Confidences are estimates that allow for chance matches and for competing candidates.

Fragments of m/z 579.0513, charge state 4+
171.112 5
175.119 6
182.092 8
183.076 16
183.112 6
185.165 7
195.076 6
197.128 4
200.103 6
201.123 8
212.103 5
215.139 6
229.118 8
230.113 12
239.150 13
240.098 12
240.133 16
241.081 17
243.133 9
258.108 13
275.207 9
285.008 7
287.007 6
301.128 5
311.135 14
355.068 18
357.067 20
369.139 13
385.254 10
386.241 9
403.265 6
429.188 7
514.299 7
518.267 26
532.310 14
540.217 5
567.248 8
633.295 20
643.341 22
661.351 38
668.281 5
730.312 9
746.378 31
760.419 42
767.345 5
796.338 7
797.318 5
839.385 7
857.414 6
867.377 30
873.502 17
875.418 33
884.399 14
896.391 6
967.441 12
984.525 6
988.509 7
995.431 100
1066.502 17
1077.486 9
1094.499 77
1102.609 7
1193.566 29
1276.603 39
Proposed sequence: QAQEQYHQVVTQLVEEQKK - 0.90
Elemental formula: C100H161N29O34
Theoretical neutral mass: 2312.1761 Da
Bond coverage: 8 of 18
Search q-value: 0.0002
Protein match: Polyhydroxyalkanoic acid inclusion protein PhaP (phaP, A0A0B6AN77)
Location: 118-136
Species: Priestia megaterium
Observed mass: 2312.176 Da
Order not shown by the fragments: Q1-A2, Q3-V10, T11-Q12
Fragment assignments: {"182.092": "b2-18", "183.076": "b2-17", "183.112": "int VT-18", "200.103": "b2", "201.123": "int VT", "212.103": "int TQ-18", "229.118": "int VE", "230.113": "int TQ", "240.098": "int QE-18", "258.108": "int QE", "275.207": "y2", "301.128": "int YH", "311.135": "b3-17", "385.254": "y3-18", "386.241": "y3-17", "403.265": "y3", "429.188": "int QYH", "514.299": "y4-18", "532.310": "y4", "567.248": "b5-18", "643.341": "y5-18", "661.351": "y5", "730.312": "b6-18", "760.419": "y6", "867.377": "b7-18", "873.502": "y7", "995.431": "b8-18", "1094.499": "b9-18", "1102.609": "y9", "1193.566": "b10-18"}

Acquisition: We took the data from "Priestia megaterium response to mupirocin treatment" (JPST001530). This sample is of Priestia megaterium NBRC 15308 = ATCC 14581 origin. The proteins had been digested by trypsin. Tandem mass spectra were obtained on Q Exactive.